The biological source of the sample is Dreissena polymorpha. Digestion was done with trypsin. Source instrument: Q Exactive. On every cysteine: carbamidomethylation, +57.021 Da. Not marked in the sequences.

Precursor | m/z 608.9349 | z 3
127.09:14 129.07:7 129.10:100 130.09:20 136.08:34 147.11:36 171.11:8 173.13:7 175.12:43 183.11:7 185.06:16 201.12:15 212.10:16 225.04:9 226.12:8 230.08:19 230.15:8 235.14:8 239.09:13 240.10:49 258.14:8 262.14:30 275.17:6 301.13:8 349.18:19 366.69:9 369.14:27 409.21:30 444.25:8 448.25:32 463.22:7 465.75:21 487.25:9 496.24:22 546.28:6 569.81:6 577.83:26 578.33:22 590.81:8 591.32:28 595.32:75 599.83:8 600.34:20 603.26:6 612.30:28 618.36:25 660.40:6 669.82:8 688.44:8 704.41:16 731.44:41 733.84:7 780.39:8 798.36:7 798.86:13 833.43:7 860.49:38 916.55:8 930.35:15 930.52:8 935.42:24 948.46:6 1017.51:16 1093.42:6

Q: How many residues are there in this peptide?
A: 15 amino acid residues.

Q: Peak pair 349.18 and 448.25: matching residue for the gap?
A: gap=99.07; residue=valine (V); residue mass=99.07

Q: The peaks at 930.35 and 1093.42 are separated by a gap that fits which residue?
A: The two peaks differ by 163.07; this matches tyrosine (Y), residue mass 163.06.

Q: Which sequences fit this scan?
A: DNEQDGRDYHFVSSR
Reliability: near certain

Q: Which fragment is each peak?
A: 175.12 y1; 349.18 y3; 448.25 y4; 595.32 y5; 366.69 y6++; 612.30 y10++; 669.82 y11++; 733.84 y12++; 798.36 y13++; 230.08 b2; 930.35 b8; 1093.42 b9; 603.26 prec-NH3+++; 136.08 imm(Y); 798.86 y13++ M+1

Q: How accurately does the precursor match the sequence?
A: Taking 608.9347 as the calculated m/z, the error equals +0.3 ppm.

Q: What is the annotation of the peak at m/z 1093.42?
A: Peak at m/z 1093.42, assigned b9: the first 9 residues (DNEQDGRDY), charge 1+.

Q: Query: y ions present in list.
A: y1, y3, y4, y5, y6, y10, y11, y12 and y13.

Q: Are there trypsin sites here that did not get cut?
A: 1 altogether: after R7.